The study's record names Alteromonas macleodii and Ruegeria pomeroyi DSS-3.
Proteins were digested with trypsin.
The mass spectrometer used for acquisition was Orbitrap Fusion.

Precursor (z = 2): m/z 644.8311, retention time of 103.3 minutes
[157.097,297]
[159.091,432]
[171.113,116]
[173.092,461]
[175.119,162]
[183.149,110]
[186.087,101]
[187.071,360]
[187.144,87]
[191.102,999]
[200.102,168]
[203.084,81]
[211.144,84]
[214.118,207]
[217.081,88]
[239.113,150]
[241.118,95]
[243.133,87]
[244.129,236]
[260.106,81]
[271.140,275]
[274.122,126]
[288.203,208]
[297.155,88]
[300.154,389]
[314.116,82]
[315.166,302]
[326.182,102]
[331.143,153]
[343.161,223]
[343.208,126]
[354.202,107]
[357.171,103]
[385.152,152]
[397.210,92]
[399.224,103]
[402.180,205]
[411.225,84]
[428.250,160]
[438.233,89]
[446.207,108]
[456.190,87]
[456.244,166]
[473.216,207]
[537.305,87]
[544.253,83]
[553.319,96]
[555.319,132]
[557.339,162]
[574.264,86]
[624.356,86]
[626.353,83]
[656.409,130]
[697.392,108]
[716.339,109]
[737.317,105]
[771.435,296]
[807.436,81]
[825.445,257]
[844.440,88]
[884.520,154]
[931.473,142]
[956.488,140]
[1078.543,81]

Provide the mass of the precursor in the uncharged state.
Computed: 1287.648 Da. Method: (m/z − 1.00728) × 2.

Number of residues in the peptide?
14 residues long.

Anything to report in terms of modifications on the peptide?
No, there is none to report.

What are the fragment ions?
191.102 = y2 +TA, 157.097 = b2 +GV, 214.118 = b3 +G, 343.161 = b4 +E, 456.244 = b5 +L, 626.353 = b7 +VA, 697.392 = b8 +A, 825.445 = b9 +Q, 956.488 = b10 +M, 173.092 = y2-H2O, 244.129 = y3-H2O, 315.166 = y4-H2O, 446.207 = y5-H2O, 574.264 = y6-H2O, 716.339 = y8-H2O, 438.233 = b5-H2O, 537.305 = b6-H2O, 807.436 = b9-H2O, 428.250 = a5, 271.140 = int AAQ, 274.122 = int MAA, 300.154 = int GEL, 331.143 = int AQM, 399.224 = int VGEL, 402.180 = int AAQM

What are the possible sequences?
GVGELVAAQMAATA
Confidence in the match: 0.99
Not ruled out: none in contention
Likely interfering peptide: THTQDATPLTLGQEFSGYAHQIR (4+, m/z 643.57): 175.119 = y1, 239.113 = b2, 288.203 = y2, 553.319 = y4, 624.356 = y5, 844.440 = y7, 931.473 = y8, 1078.543 = y9